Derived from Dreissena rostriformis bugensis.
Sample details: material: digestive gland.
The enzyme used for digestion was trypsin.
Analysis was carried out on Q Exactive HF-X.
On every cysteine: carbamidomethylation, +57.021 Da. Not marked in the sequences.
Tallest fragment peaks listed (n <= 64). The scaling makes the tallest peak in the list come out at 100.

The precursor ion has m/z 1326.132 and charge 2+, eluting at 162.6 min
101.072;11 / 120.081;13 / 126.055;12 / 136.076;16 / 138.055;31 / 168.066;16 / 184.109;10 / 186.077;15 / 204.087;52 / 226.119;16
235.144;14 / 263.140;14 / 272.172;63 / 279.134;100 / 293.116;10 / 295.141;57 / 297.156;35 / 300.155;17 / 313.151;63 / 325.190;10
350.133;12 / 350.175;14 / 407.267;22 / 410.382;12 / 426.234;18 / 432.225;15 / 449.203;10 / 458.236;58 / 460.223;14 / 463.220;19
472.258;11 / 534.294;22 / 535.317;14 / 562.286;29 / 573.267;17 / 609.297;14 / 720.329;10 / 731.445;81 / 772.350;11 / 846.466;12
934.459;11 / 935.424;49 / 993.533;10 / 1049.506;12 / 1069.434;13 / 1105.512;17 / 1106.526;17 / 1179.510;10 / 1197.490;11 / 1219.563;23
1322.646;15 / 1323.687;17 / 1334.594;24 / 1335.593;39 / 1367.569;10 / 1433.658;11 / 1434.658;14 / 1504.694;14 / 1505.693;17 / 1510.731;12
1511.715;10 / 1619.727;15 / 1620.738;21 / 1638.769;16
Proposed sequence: VYEGLIEEVDAVDNGISQFDGEPR (prob. 99%)
PTMs: none; Theoretical neutral mass: 2650.2399 Da; Matched intensity: 41%; Bonds covered: 14 of 23; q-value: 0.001; Observed mass: 2650.249 Da; Termini: one end was not made by the enzyme; Residues whose order the peaks leave open: V1-Y2, E3-G4, I6-V9, G15-I16, S17-Q18, G21-E22, P23-R24
Peak assignments:
ion	m/z
y2	272.17
y4	458.24
y8	935.42
y12 13C	1335.59
b5	562.29
y12	1334.59
y11	1219.56
a5	534.29
y15 13C	1620.74
YEGL internal	463.22
y5	573.27
y14 13C	1505.69
y10	1105.51
EGL internal	300.16
Y immonium	136.08
y15	1619.73
a2	235.14
y14	1504.69
b2	263.14
y13 13C	1434.66
F immonium	120.08
YEG internal	350.13
Q immonium	101.07
y13	1433.66
y6	720.33
b4	449.20